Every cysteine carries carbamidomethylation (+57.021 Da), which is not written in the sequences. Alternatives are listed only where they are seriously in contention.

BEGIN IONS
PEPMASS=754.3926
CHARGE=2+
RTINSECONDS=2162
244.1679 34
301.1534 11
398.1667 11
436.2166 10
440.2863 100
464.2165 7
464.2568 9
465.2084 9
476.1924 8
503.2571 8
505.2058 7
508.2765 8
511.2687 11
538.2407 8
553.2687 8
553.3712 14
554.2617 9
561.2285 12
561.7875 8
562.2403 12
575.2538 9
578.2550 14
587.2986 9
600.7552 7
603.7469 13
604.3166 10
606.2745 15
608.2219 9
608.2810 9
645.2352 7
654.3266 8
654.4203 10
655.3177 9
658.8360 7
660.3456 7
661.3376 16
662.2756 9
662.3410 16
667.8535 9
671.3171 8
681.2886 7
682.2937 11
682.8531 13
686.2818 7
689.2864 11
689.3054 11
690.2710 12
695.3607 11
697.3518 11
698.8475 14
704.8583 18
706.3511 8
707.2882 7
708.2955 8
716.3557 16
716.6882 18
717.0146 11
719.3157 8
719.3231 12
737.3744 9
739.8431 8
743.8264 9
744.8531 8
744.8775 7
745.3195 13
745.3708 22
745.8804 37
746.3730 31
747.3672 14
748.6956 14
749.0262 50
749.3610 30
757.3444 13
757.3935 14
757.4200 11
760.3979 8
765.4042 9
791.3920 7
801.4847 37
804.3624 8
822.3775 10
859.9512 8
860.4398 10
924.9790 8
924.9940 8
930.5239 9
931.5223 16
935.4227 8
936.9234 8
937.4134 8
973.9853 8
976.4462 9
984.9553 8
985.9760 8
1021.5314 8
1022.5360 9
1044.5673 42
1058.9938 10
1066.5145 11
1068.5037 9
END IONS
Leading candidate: VSNYNEFTIPVPK
ID confidence: 0.99
PTMs: none
Mass error: -0.8 ppm
Bonds covered: 10 of 12
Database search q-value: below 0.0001
Stretches of unproven order: P10-V11, P12-K13
Assignments:
244.17 y2
440.29 y4
553.37 y5
654.42 y6
801.48 y7
930.52 y8
1044.57 y9
604.32 y10^2
661.34 y11^2
704.86 y12^2
301.15 b3
464.22 b4
578.26 b5
707.29 b6
1068.50 b9
561.23 b5-NH3
689.29 b6-H2O
690.27 b6-NH3
937.41 b8-H2O
436.22 a4
745.88 precursor-NH3^2

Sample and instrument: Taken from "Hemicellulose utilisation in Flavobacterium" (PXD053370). The sample was obtained from Flavobacterium sp. F52. Recorded for this sample: strain: DSM2064 (UW101); material: whole cells; medium: minimal A medium with xyloglucan. Peptides were generated by digestion with trypsin. Acquisition instrument: Orbitrap Fusion.